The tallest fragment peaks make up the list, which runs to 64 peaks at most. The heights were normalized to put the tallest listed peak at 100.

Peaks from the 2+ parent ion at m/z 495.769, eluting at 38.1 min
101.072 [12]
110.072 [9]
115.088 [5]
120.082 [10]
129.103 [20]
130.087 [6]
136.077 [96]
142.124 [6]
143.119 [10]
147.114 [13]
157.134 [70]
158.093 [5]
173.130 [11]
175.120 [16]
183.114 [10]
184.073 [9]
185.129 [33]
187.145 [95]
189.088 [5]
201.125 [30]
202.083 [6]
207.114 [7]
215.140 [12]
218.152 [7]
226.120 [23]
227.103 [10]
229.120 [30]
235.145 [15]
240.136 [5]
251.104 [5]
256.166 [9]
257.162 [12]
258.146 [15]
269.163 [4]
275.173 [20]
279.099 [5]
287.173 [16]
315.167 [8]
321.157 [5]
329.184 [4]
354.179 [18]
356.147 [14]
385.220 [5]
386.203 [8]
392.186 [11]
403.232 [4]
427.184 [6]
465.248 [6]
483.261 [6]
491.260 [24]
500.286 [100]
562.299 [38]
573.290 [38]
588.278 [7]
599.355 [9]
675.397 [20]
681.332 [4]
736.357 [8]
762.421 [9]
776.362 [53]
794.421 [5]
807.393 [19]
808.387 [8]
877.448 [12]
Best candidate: IDYVPQQK, 0.99
Modifications: none; Chemical formula: C45H71N11O14; Monoisotopic mass: 989.5182 Da; Intensity explained: 39%; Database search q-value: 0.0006; Organism: Candida albicans; Precursor neutral mass: 989.523 Da; Residues the ladder does not order: none
Assignments: y1 at 147.114; y2 at 275.173; y3 at 403.232; y4 at 500.286; y5 at 599.355; y6 at 762.421; y7 at 877.448; b2 at 229.120; b3 at 392.186; y1-18 at 129.103; y1-17 at 130.087; y2-18 at 257.162; y2-17 at 258.146; y3-18 at 385.220; y3-17 at 386.203; y4-17 at 483.261; a2 at 201.125; internal-PQQ at 354.179; immonium Q at 101.072; immonium Y at 136.077

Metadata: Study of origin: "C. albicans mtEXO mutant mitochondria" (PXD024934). The biological source of the sample is Candida albicans. Recorded for this sample: material: isolated mitochondria; extract: FASP trypsin digest. The proteins underwent trypsin digestion. Acquisition: HCD on LTQ Orbitrap Elite.